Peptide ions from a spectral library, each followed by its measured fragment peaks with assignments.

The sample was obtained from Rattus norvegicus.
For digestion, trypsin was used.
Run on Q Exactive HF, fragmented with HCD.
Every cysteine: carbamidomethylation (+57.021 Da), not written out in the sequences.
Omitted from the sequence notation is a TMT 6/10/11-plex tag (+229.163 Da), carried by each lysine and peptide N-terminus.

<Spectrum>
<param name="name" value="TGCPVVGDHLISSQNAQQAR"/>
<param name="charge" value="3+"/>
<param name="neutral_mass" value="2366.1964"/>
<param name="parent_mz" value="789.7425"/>
<mzs>110.0717 120.0813 175.1188 217.4295 217.4492 217.4688 221.1032 225.0976 230.1705 248.1806 249.0978 251.1506 304.2971 358.7002 372.6994 376.2767 433.2995 534.3491 548.2707 562.2949 573.3120 576.7878 619.3320 621.2858 633.3304 649.3732 654.3455 661.3816 675.8730 676.8547 687.3500 689.8705 719.3884 720.3558 724.3766 744.3917 750.4199 757.3990 758.4052 761.4323 762.4365 768.3912 771.4112 772.3800 783.7296 815.4095 843.4647 844.4561 849.3987 864.4554 900.4795 902.4453 934.4656 951.4903 989.4775 996.4655 1015.5091 1017.5016 1083.5048 1095.5437 1102.5623 1105.5549 1106.5410 1215.6533</mzs>
<intensities>0.639 0.235 0.219 0.057 0.081 0.059 0.059 0.058 0.256 0.168 0.095 0.065 0.070 0.084 0.068 0.160 0.147 0.154 0.186 0.629 0.064 1.000 0.128 0.062 0.424 0.157 0.071 0.061 0.054 0.097 0.123 0.229 0.085 0.166 0.071 0.228 0.112 0.057 0.099 0.079 0.135 0.068 0.069 0.101 0.099 0.110 0.167 0.061 0.283 0.081 0.064 0.244 0.063 0.058 0.764 0.130 0.543 0.081 0.061 0.062 0.810 0.056 0.069 0.280</intensities>
<ann>"imm. H" "" "y1+" "" "" "" "" "" "tag ion" "" "" "int. HL" "" "" "" "" "" "" "b3+" "" "y5+" "b9++" "" "" "b10++" "" "" "" "" "y12++" "y6+" "b11++" "" "" "b12-H2O++" "b5+" "" "" "" "" "" "" "" "" "precursor-H2O+++" "y7+" "b6+" "" "" "" "b7+" "y8+" "" "" "y9+" "" "b8+" "" "" "" "y10+" "" "" "y11+"</ann>
</Spectrum>
ID confidence: 99%

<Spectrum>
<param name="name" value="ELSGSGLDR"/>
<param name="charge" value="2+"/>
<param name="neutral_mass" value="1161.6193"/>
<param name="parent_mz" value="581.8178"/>
<mzs>104.1356 105.9525 112.0870 115.0865 116.0710 152.5153 156.0770 158.0919 175.1191 175.1564 175.6300 199.6330 216.7364 216.7690 216.8041 216.8325 216.8614 217.6629 217.6852 217.7061 217.7269 230.1708 248.1804 272.1714 273.1197 301.2079 304.2879 315.4626 329.8096 331.2173 343.2093 359.2134 381.1760 398.3312 399.8915 408.3216 472.2975 527.2972 531.7701 550.2899 559.3268 568.3200 572.8135 616.3541 619.7504 643.3666 663.3640 681.3785 683.3665 691.3354 703.3863 760.4030 797.3845 804.4232 873.4941 889.4313 890.4282 933.4604 965.4799 988.5160 990.4947 1004.4990 1005.5000</mzs>
<intensities>0.038 0.036 0.069 0.045 0.164 0.036 0.042 0.119 1.000 0.046 0.034 0.072 0.082 0.339 0.100 0.056 0.049 0.052 0.160 0.168 0.071 0.363 0.151 0.355 0.133 0.196 0.074 0.043 0.042 0.117 0.084 0.235 0.056 0.043 0.048 0.046 0.088 0.215 0.079 0.103 0.118 0.124 0.156 0.085 0.062 0.045 0.100 0.241 0.054 0.110 0.051 0.245 0.067 0.172 0.065 0.059 0.228 0.109 0.194 0.399 0.051 0.209 0.426</intensities>
<ann>"" "" "imm. R-NH3" "" "" "" "" "y1-NH3+" "y1+" "" "" "" "" "" "" "" "" "" "" "" "" "tag ion" "" "" "y2-NH3+" "" "" "" "" "a1+" "" "b1+" "" "" "" "" "b2+" "" "" "" "b3+" "" "precursor-H2O++" "b4+" "" "" "" "" "" "y7+" "b5+" "b6+" "" "y8+" "b7+" "" "" "" "" "b8+" "" "" ""</ann>
</Spectrum>
ID confidence: 99%

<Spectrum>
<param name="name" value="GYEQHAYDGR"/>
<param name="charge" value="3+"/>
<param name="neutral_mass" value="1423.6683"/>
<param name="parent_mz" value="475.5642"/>
<mzs>101.0714 102.0558 104.0534 110.0631 110.0718 112.0875 115.0870 136.0759 153.1021 157.0972 158.0920 175.1193 178.0536 180.0497 185.0922 201.1059 209.1037 215.1145 217.5946 221.1033 229.1013 230.1705 232.1409 233.0962 248.1812 249.0994 298.1227 303.1766 316.1341 347.1681 359.6678 367.2333 376.2762 400.2013 408.7134 414.2003 414.6948 415.1893 422.2607 422.7129 431.7318 443.7692 444.7517 450.2577 458.2285 466.7439 469.8925 496.2718 505.3194 510.2314 551.3060 560.3295 579.2990 581.2685 596.3268 597.2633 616.3547 634.3619 679.3654 707.3576 718.3284 765.4052 793.4062 795.4105</mzs>
<intensities>0.086 0.048 0.159 0.026 1.000 0.066 0.030 0.052 0.034 0.169 0.083 0.244 0.187 0.046 0.148 0.054 0.044 0.033 0.101 0.047 0.034 0.124 0.498 0.026 0.111 0.030 0.033 0.030 0.027 0.045 0.074 0.025 0.168 0.076 0.068 0.046 0.025 0.025 0.034 0.122 0.082 0.036 0.039 0.097 0.065 0.040 0.048 0.035 0.237 0.243 0.063 0.034 0.294 0.441 0.075 0.025 0.041 0.320 0.093 0.478 0.122 0.221 0.039 0.035</intensities>
<ann>"imm. Q" "imm. E" "" "" "imm. H" "imm. R-NH3" "" "imm. Y" "" "" "y1-NH3+" "y1+" "" "" "" "" "int. HA" "y2-NH3+" "" "" "" "tag ion" "y2+" "" "" "" "" "" "" "y3+" "y6++" "" "" "" "" "b5-NH3++" "y7-H2O++" "" "a2+" "b5++" "" "" "" "b2+" "b6++" "" "precursor-NH3+++" "" "" "y4+" "a3+" "" "b3+" "y5+" "" "" "" "" "a4+" "b4+" "y6+" "" "" ""</ann>
</Spectrum>
ID confidence: 99%